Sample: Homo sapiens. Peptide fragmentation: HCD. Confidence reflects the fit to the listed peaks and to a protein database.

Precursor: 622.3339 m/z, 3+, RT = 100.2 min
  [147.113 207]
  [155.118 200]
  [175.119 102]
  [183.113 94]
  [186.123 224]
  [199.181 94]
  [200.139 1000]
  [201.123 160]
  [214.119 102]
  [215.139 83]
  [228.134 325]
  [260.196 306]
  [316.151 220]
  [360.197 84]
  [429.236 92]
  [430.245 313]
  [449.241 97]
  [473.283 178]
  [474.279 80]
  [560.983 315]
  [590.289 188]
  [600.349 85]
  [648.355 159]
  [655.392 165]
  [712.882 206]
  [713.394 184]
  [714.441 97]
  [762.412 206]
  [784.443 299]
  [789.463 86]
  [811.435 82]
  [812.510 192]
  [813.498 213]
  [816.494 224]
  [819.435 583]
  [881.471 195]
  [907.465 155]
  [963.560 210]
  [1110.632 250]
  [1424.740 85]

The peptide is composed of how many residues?
The peptide is 16 residues long.

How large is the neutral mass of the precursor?
By the relation M = (m/z − 1.00728) × 3, M is 1863.980 Da.

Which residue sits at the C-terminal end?
Lysine, written K.

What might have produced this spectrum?
NINVENAFFTLARDIK [high]

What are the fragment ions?
y1 147.113, int(NV-CO) 186.123, a2 200.139, int(NV) 214.119, int(TL) 215.139, b2 228.134, y2 260.196, y8-H2O²⁺ 473.283, y11²⁺ 648.355, y12²⁺ 712.882, y13²⁺ 762.412, y7 816.494, y14²⁺ 819.435, y8 963.560, y9 1110.632, y12 1424.740

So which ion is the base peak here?
m/z 200.139 is labelled a2, which refers to the first 2 residues (NI), charge 1+, minus CO.

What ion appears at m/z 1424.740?
The peak at m/z 1424.740 belongs to y12, i.e. the last 12 residues (ENAFFTLARDIK), charge 1+.

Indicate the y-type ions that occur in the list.
y1, y2, y7, y8, y9, y11, y12, y13 and y14.

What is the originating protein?
Ras-related protein Rab-8A (RAB8A, P61006), residues 155 to 170.